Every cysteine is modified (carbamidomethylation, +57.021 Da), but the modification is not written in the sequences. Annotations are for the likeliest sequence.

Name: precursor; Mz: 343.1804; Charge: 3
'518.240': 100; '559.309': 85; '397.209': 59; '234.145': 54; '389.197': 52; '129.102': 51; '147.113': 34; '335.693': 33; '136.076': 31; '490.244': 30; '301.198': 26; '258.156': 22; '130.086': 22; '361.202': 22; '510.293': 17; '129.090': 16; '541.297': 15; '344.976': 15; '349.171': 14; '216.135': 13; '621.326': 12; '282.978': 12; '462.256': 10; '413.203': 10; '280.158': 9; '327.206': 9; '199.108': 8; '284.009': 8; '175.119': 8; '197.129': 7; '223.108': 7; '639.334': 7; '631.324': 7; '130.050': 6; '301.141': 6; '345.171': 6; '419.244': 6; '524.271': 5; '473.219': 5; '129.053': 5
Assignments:
147.113 → y1
234.145 → y2
397.209 → y3
199.108 → y3^2
510.293 → y4
639.334 → y5
258.156 → b2
389.197 → b3
518.240 → b4
631.324 → b5
129.102 → y1-H2O
130.086 → y1-NH3
216.135 → y2-H2O
621.326 → y5-H2O
361.202 → a3
490.244 → a4
136.076 → imm(Y)
Possible identities:
1. RTMEIYSK (0.99)
Modifications: none
Elemental formula: C44H74N12O14S
Theoretical neutral mass: 1026.5168 Da
Precursor mass error: +2.5 ppm
Intensity explained: 63%
Bonds covered: 6 of 7
Source protein: Replication factor C subunit 2 (RFC2, P35250)
Location: 156-163
Species: Homo sapiens
Precursor neutral mass: 1026.519 Da
Order not shown by the fragments: R1-T2

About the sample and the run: Species of origin: Homo sapiens. Digestion of the proteins employed trypsin. Note that fragmentation was by HCD.